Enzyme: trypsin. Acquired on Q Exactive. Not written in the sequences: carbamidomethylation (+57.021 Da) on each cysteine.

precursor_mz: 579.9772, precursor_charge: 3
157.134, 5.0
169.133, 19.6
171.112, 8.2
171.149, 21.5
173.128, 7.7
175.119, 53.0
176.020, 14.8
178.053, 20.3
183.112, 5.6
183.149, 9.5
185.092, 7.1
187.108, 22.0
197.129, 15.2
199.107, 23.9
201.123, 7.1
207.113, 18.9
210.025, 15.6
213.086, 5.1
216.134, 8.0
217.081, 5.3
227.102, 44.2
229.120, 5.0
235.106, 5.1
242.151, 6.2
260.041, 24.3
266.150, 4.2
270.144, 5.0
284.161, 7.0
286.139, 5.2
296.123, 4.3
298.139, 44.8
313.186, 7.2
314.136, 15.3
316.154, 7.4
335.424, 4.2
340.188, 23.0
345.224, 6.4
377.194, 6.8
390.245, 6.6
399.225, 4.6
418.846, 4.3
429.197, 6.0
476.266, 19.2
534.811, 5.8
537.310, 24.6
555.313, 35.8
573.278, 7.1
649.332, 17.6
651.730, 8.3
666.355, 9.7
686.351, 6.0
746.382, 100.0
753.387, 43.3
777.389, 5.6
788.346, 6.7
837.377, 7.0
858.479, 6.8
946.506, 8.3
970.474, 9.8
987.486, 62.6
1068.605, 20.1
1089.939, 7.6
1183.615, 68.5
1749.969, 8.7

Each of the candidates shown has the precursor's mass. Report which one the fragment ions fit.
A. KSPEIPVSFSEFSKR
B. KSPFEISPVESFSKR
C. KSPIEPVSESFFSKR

A, sequence KSPEIPVSFSEFSKR.

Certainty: near certain
Ions assigned:
- y(10), 1183.62
- y(8), 987.49
- y(1), 175.12
- y(6), 753.39
- b(5), 555.31
- y(4), 537.31
- b(2)-17, 199.11
- internal PEI, 340.19
- y(5)-17, 649.33
- internal SPE, 314.14
- y(5), 666.36
- b(2), 216.13
- b(3), 313.19
- internal PVS, 284.16
- y(6)^2, 377.19
- y(3), 390.25
- internal SPE-18, 296.12
- internal PVS-18, 266.15